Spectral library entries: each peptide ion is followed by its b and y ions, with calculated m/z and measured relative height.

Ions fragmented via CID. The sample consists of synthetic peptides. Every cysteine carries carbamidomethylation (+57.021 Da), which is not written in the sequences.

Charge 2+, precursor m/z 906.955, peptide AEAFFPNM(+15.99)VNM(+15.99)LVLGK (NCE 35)
1) 272.124:3 "b3"
2) 317.218:8 "y3"
3) 416.287:3 "y4"
4) 419.193:7 "b4"
5) 445.262:1 "y8++"
6) 529.371:2 "y5"
7) 566.261:16 "b5"
8) 575.802:1 "y10++"
9) 624.328:29 "y11++"
10) 663.314:2 "b6"
11) 676.406:3 "y6"
12) 697.862:49 "y12++"
13) 771.396:13 "y13++"
14) 777.357:1 "b7"
15) 790.449:9 "y7"
16) 806.915:18 "y14++"
17) 871.436:1 "y15++"
18) 889.518:8 "y8"
19) 924.392:1 "b8"
20) 1023.460:4 "b9"
21) 1036.553:3 "y9"
22) 1137.503:1 "b10"
23) 1150.596:3 "y10"
24) 1247.649:100 "y11"
25) 1284.539:1 "b11"
26) 1394.717:14 "y12"
27) 1397.623:3 "b12"
28) 1496.691:11 "b13"
29) 1541.786:1 "y13"
30) 1609.775:8 "b14"
31) 1612.823:1 "y14"
32) 1666.797:1 "b15"

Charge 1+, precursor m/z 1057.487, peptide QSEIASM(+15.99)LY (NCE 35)
1) 295.165:1 "y2"
2) 345.140:2 "b3"
3) 442.201:10 "y3"
4) 458.225:6 "b4"
5) 529.233:25 "y4"
6) 529.262:25 "b5"
7) 600.270:21 "y5"
8) 616.294:7 "b6"
9) 713.354:24 "y6"
10) 763.329:36 "b7"
11) 842.396:10 "y7"
12) 876.413:100 "b8"
13) 929.428:1 "y8"

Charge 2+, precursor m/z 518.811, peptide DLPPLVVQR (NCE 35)
1) 175.119:1 "y1"
2) 229.118:2 "b2"
3) 251.161:1 "y4++"
4) 303.178:1 "y2"
5) 326.171:1 "b3"
6) 356.229:1 "y6++"
7) 402.246:1 "y3"
8) 404.756:100 "y7++"
9) 423.224:1 "b4"
10) 461.298:1 "y8++"
11) 501.314:1 "y4"
12) 536.308:1 "b5"
13) 614.398:1 "y5"
14) 635.376:1 "b6"
15) 711.451:4 "y6"
16) 734.445:1 "b7"
17) 808.504:7 "y7"
18) 862.503:1 "b8"
19) 921.588:1 "y8"

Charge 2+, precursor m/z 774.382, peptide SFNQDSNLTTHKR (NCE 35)
1) 235.108:3 "b2"
2) 303.214:11 "y2"
3) 349.151:4 "b3"
4) 378.230:1 "y6++"
5) 435.251:1 "y7++"
6) 440.273:25 "y3"
7) 477.209:6 "b4"
8) 478.767:10 "y8++"
9) 536.281:2 "y9++"
10) 541.320:42 "y4"
11) 592.236:26 "b5"
12) 600.310:13 "y10++"
13) 623.278:2 "b11++"
14) 642.368:73 "y5"
15) 657.331:59 "y11++"
16) 679.268:5 "b6"
17) 687.326:3 "b12++"
18) 730.866:12 "y12++"
19) 755.452:29 "y6"
20) 793.311:2 "b7"
21) 869.495:22 "y7"
22) 906.395:14 "b8"
23) 956.527:100 "y8"
24) 1007.443:4 "b9"
25) 1071.554:48 "y9"
26) 1108.491:4 "b10"
27) 1199.613:12 "y10"
28) 1245.549:10 "b11"
29) 1313.656:7 "y11"
30) 1373.644:39 "b12"